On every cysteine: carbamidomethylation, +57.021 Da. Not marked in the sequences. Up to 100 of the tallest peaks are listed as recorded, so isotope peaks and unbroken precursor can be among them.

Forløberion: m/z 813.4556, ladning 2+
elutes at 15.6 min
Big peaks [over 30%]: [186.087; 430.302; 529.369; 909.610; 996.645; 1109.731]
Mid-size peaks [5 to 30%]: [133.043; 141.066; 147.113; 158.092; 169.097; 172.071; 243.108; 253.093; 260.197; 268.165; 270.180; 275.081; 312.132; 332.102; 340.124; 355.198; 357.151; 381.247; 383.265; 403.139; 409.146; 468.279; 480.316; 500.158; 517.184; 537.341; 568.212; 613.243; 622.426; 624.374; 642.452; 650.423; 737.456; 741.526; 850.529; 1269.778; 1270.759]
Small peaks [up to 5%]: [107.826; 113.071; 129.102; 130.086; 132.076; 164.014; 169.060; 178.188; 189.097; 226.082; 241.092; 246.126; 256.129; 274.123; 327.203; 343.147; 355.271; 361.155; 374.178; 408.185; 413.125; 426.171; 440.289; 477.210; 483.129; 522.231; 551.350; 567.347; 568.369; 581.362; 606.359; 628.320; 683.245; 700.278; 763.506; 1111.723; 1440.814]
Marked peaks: 147.113 y1, 260.197 y2, 430.302 y4, 529.369 y5, 642.452 y6, 741.526 y7, 909.610 y9, 996.645 y10, 1109.731 y11, 1440.814 y14, 186.087 b2, 243.108 b3, 357.151 b4, 517.184 b5, 129.102 y1-H2O, 130.086 y1-NH3, 355.271 y3-H2O, 169.060 b2-NH3, 226.082 b3-NH3, 340.124 b4-NH3, 500.158 b5-NH3, 613.243 b6-NH3, 700.278 b7-NH3, 158.092 a2, 169.097 internal PA, 172.071 internal GN, 246.126 internal CL-CO, 256.129 internal SPA, 268.165 internal PAV, 270.180 internal IVG, 274.123 internal CL, 275.081 internal NC, 332.102 internal GNC, 355.198 internal SPAV, 361.155 internal CLS, 381.247 internal PAVI, 383.265 internal AVIV, 403.139 internal AGNC, 480.316 internal PAVIV, 537.341 internal PAVIVG, 133.043 imm C(cam)
Ranked matches:
- NAGNCLSPAVIVGLLK: 99%
Modifications: only the fixed ones
Chemical formula: C71H124N20O21S
Calculated monoisotopic mass: 1624.8971 Da
Precursor error: -0.3 ppm
Share of listed intensity explained: 76%
Backbone bonds with an ion: 12 of 15
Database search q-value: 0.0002
Precursor neutral mass: 1624.897 Da
Order not shown by the fragments: N1-A2, P8-A9, G13-L14

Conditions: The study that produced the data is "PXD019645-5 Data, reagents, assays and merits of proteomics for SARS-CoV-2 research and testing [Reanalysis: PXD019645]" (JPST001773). Protein digestion was performed with trypsin. Acquisition instrument: Orbitrap Fusion Lumos.